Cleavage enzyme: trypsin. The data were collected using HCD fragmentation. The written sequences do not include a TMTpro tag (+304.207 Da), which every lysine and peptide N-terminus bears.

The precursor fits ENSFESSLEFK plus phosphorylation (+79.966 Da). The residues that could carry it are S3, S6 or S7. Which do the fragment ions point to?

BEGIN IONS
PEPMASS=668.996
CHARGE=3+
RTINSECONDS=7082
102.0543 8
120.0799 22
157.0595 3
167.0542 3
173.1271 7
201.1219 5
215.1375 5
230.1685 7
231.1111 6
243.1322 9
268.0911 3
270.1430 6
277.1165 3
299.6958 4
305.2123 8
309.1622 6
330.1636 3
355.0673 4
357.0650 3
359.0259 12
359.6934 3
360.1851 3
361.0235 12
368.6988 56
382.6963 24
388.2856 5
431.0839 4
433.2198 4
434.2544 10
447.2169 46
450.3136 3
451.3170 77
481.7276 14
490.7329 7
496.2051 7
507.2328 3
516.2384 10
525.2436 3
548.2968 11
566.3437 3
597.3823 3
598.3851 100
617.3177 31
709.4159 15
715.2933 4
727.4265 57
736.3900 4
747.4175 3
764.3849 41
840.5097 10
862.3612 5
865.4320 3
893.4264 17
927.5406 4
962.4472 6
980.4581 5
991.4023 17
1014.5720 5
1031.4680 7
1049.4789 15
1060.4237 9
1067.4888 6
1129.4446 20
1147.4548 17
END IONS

b4 at 862.3612, b5 at 991.4023 and y6 at 1014.5720: consistent with S3, not with S6. b4 at 862.3612, b5 at 991.4023 and y6 at 1014.5720: consistent with S3, not with S7. Assigned site S3: ENS[Phospho]FESSLEFK.

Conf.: high
Explained peaks:
y1 +K 451.32
y2 +F 598.39
y2++ 299.70
y3 +E 727.43
y4 +L 840.51
y5 +S 927.54
y6 +S 1014.57
b1 +E 434.25
b2 +N 548.30
b3 +S[Phospho] 715.29
b4 +F 862.36
b5 +E 991.40
y3-H2O 709.42
b3-H3PO4 617.32
b4-H3PO4 764.38
b5-H3PO4 893.43
b6-H3PO4 980.46
b6-H2O 1060.42
b7-H3PO4 1067.49
b7-H2O 1147.45
internal SL-CO 173.13
internal SL 201.12
internal LE-CO 215.14
internal LE 243.13
internal FE 277.12
internal SLE 330.16
imm E 102.05
imm F 120.08
whole tag 305.21